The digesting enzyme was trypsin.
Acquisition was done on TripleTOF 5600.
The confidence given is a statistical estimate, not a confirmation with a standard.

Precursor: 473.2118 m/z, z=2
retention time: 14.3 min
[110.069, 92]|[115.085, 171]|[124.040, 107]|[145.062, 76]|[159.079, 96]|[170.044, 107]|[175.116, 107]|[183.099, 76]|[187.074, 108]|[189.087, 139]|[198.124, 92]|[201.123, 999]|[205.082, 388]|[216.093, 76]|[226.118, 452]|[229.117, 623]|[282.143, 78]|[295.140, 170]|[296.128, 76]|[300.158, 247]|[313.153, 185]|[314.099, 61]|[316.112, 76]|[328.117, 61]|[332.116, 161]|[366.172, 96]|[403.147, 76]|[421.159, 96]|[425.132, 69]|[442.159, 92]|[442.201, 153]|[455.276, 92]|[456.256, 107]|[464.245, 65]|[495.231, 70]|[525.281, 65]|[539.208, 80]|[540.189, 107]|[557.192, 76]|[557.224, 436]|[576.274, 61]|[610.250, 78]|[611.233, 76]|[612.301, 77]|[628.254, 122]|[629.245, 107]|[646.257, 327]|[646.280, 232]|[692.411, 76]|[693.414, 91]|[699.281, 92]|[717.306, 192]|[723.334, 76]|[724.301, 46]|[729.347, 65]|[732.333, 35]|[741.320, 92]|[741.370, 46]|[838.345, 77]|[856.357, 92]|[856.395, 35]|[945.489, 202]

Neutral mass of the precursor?
From (m/z − 1.00728) × 2 we get 944.409 Da.

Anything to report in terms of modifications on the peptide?
No, there is none to report.

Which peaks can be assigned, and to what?
  205.082 y2+ +DA
  421.159 y4+ +SE
  646.257 y6+ +PQ
  717.306 y7+ +A
  229.117 b2+ +DL
  300.158 b3+ +A
  525.281 b5+ +PQ
  612.301 b6+ +S
  741.320 b7+ +E
  856.357 b8+ +D
  187.074 y2-H2O+
  316.112 y3-H2O+
  403.147 y4-H2O+
  628.254 y6-H2O+
  629.245 y6-NH3+
  699.281 y7-H2O+
  282.143 b3-H2O+
  723.334 b7-H2O+
  724.301 b7-NH3+
  838.345 b8-H2O+
  201.123 a2+
  198.124 internal-PQ-CO
  226.118 internal-PQ
  295.140 internal-PQS-H2O
  313.153 internal-PQS
  557.224 internal-PQSED

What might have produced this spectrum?
DLAPQSEDA
Est. probability: 0.99